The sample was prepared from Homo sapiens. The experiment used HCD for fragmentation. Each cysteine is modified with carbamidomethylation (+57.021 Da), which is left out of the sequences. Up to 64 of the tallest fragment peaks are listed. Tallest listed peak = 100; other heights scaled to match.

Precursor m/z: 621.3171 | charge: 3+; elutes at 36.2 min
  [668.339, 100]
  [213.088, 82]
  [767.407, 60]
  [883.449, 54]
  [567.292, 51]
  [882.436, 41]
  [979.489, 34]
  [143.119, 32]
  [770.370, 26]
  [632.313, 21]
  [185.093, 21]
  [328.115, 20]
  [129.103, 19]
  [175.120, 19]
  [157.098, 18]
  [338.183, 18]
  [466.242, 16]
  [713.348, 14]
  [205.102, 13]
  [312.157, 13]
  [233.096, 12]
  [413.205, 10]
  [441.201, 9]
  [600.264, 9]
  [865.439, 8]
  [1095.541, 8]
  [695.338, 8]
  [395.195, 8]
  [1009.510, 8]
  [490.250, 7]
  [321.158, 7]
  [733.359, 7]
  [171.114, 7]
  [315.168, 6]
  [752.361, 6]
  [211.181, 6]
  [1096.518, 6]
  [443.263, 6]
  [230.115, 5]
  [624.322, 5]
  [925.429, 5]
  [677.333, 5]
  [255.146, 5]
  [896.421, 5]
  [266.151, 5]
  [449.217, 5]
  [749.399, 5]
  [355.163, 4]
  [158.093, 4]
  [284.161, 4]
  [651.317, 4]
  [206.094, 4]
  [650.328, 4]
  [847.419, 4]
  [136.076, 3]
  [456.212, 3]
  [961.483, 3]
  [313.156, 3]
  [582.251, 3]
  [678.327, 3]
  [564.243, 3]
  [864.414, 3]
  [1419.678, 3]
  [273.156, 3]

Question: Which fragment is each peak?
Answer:
immonium Y: 136.076
a2: 143.119
y1-NH3: 158.093
b2: 171.114
y1: 175.120
internal PD-CO: 185.093
internal PD: 213.088
internal TQ: 230.115
internal GSK-H2O: 255.146
internal GSK: 273.156
internal PDV: 312.157
b4: 315.168
y2-NH3: 321.158
internal PDD: 328.115
y2: 338.183
internal PDVT: 413.205
internal PDDL: 441.201
b5: 443.263
y3-NH3: 449.217
internal KPDD: 456.212
y3: 466.242
y8++: 490.250
y4: 567.292
y5-H2O: 650.328
y5-NH3: 651.317
y5: 668.339
y6-H2O: 749.399
b8-H2O: 752.361
y6: 767.407
b8: 770.370
b9-H2O: 865.439
y7: 882.436
b9: 883.449
y8-H2O: 961.483
y8: 979.489
b11: 1095.541
y12: 1419.678

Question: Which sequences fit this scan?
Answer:
  GIGSKPDDLPDVTTQYR	almost certain

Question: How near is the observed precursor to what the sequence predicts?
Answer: Computed m/z 621.3145, giving +4.1 ppm error.

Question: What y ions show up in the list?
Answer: y1, y2, y3, y4, y5, y6, y7, y8 and y12.